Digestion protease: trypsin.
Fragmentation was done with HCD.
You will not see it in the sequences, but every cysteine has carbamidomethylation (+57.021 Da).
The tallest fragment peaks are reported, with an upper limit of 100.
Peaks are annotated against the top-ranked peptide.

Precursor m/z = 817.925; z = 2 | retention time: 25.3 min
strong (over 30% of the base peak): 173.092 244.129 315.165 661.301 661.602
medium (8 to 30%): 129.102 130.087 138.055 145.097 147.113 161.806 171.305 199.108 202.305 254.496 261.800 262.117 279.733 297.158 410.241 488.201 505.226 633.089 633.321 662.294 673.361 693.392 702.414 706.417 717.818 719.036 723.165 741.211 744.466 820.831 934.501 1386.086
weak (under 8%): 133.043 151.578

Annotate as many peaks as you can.
y1 147.113, y4 505.226, y5 633.321, b2 173.092, b3 244.129, b4 315.165, y1-18 129.102, y1-17 130.087, y4-17 488.201, b4-18 297.158, b5-18 410.241, a2 145.097, immonium C(cam) 133.043

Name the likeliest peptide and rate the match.
TAAALCLTTVKNEDK [very strong, 99%]

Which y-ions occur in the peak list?
y1, y4 and y5.